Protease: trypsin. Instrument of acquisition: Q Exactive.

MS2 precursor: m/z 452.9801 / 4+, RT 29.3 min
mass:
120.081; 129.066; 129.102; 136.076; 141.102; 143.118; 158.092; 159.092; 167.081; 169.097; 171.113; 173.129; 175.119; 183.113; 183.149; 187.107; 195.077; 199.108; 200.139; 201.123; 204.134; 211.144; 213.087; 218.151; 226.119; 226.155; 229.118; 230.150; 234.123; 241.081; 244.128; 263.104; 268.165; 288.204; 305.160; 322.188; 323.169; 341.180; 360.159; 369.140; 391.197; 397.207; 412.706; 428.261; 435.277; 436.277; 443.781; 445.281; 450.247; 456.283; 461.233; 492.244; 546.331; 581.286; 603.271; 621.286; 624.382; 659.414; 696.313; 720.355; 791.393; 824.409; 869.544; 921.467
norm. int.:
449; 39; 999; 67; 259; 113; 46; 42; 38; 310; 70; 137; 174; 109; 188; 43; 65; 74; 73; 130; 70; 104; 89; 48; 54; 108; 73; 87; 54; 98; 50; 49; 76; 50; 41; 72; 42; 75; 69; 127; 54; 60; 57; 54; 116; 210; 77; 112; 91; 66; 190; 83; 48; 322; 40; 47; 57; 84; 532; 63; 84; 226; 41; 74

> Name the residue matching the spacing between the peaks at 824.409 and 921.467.
The gap equals 97.058 and corresponds to proline (P), which has a residue mass of 97.053.

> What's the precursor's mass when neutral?
(m/z − 1.00728) × 4 = 1807.891 Da.

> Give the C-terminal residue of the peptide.
Arginine, symbol R.

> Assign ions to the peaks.
* 696.313 = y5+
* 120.081 = immonium F
* 581.286 = y4+
* 169.097 = b2+
* 141.102 = a2+
* 824.409 = y6+
* 461.233 = y7++
* 175.119 = y1+
* 450.247 = y3+
* 492.244 = int(TKFD)
* 268.165 = b3+
* 341.180 = int(DPK)
* 921.467 = y7+
* 322.188 = y2+
* 397.207 = b4+
* 412.706 = y6++
* 391.197 = int(KFD)
* 158.092 = y1-NH3+
* 305.160 = y2-NH3+

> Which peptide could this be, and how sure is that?
PAVETKFDPKDMQFR
ID confidence: firm, 99%
Close rivals: nothing close

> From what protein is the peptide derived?
Voltage-gated potassium channel subunit beta-1 channel subunit beta-1 (CC77DRAFT_1024523, A0A177D8M5, Alternaria alternata), residues 2 to 16 (not unique: other genes encoding it, 1).

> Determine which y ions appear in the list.
y1, y2, y3, y4, y5, y6 and y7.

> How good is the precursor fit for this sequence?
Computed m/z 452.9805, giving -0.8 ppm error.

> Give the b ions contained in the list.
b2, b3 and b4.